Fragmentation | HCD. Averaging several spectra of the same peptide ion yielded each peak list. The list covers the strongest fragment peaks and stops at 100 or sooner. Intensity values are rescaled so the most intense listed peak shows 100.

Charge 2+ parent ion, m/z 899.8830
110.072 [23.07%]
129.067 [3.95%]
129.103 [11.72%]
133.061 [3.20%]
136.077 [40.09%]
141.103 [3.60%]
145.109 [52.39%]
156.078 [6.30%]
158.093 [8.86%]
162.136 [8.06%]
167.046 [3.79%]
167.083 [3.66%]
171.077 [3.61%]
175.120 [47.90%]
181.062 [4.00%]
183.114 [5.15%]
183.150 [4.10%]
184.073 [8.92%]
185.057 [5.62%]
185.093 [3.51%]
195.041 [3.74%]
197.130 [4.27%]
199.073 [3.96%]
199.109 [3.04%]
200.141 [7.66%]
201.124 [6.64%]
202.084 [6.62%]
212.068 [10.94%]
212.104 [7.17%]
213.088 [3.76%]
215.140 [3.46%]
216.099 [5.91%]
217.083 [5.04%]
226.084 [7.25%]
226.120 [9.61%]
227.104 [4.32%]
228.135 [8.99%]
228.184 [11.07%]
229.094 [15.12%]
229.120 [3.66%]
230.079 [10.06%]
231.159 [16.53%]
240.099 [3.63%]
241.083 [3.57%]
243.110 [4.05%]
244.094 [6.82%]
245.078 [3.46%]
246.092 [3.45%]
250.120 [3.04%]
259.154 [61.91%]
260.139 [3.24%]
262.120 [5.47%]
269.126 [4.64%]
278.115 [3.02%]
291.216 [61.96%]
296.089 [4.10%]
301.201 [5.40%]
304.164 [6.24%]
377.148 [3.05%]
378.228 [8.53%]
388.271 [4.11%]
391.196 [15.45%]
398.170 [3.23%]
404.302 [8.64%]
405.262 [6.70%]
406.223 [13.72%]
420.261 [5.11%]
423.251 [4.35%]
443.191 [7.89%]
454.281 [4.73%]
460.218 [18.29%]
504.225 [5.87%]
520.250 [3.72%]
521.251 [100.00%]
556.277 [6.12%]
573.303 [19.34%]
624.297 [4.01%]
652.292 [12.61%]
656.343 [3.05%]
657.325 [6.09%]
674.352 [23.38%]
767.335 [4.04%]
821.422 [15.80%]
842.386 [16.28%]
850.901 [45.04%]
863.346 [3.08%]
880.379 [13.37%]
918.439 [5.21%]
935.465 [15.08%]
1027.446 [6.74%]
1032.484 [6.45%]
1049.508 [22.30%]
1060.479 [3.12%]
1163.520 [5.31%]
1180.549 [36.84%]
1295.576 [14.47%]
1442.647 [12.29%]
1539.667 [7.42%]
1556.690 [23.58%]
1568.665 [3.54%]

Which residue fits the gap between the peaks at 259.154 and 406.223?
Difference 147.069, in line with phenylalanine (F) (residue mass 147.068).

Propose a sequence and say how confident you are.
(itraq4)-NFDMNNFTIS(ph)SER 0.95

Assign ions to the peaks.
145.11 [whole tag], 158.09 [y1-NH3+], 175.12 [y1+], 197.13 [internal TI-H2O], 199.07 [internal SE-H2O], 215.14 [internal TI], 217.08 [internal SE], 229.09 [internal NN], 231.16 [a1+], 246.09 [internal MN], 259.15 [b1+], 262.12 [internal NF], 304.16 [y2+], 378.23 [a2+], 391.20 [y3+], 406.22 [b2+], 460.22 [y4-H3PO4+], 504.23 [b3-NH3+], 521.25 [b3+], 573.30 [y5-H3PO4+], 624.30 [a4+], 652.29 [b4+], 674.35 [y6-H3PO4+], 821.42 [y7-H3PO4+], 850.90 [parent-H3PO4++], 863.35 [b6-NH3+], 880.38 [b6+], 935.47 [y8-H3PO4+], 1027.45 [b7+], 1049.51 [y9-H3PO4+], 1180.55 [y10-H3PO4+], 1295.58 [y11-H3PO4+], 1442.65 [y12-H3PO4+]

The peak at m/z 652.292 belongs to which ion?
The ion observed at m/z 652.292 is b4+. It represents the first 4 residues (NFDM), charge 1+.

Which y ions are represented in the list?
y1, y2 and y3.

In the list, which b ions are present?
b1, b2, b3, b4, b6 and b7.